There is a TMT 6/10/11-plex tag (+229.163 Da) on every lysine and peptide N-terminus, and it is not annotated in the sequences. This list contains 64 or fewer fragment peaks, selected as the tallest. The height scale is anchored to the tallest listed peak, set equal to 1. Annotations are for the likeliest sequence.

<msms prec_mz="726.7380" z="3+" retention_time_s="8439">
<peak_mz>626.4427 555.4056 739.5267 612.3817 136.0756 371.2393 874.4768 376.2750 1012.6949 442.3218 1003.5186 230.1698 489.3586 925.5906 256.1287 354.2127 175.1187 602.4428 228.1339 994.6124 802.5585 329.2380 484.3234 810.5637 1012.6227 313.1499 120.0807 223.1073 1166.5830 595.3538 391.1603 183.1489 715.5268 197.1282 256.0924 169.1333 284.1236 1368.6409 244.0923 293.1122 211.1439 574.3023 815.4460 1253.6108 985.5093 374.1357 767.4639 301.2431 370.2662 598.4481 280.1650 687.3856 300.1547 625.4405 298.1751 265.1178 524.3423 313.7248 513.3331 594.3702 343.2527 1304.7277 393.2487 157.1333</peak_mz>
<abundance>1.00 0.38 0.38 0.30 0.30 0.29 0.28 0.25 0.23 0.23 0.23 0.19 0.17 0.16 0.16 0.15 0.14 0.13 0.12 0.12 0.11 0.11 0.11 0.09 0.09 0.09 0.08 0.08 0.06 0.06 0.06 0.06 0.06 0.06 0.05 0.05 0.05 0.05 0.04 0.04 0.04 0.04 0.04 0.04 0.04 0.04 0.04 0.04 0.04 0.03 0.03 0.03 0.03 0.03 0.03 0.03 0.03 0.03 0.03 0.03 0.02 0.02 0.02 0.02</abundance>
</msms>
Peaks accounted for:
120.0807 immonium F
136.0756 immonium Y
169.1333 int. PV-CO
175.1187 y1
183.1489 int. LP-CO
197.1282 int. PV
211.1439 int. LP
230.1698 intact tag
244.0923 int. DQ
265.1178 int. YE-CO
293.1122 int. YE
300.1547 int. IAD
301.2431 a1
329.2380 b1
354.2127 y3-NH3
371.2393 y3
391.1603 int. FDQ
442.3218 b2
484.3234 y4
555.4056 b3
595.3538 y5-NH3
598.4481 a4
612.3817 y5
626.4427 b4
739.5267 b5
810.5637 b6
874.4768 y7
925.5906 b7
985.5093 y8-H2O
994.6124 b8-H2O
1003.5186 y8
1012.6227 b8
1166.5830 y9
1253.6108 y10
1304.7277 b10
1368.6409 y11
Possible sequences:
  VLLAIADSYEFDQLPVR	99%
PTMs: only the fixed ones | Molecular formula: C98[13C]4H161N22[15N]O29 | Monoisotopic mass: 2177.1935 Da | Mass error: -0.6 ppm | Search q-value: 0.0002 | Neutral mass: 2177.192 Da | Stretches of unproven order: F11-D12, P15-V16

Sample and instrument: Sample origin: Drosophila melanogaster. The sample: run type: fraction series; strain: w1118; material: thorax (skeletal muscle), male; mixed conditions: age 1 week and 8 weeks; fraction: 8. Proteolysis was carried out with trypsin. Which instrument and fragmentation? Orbitrap Fusion and HCD.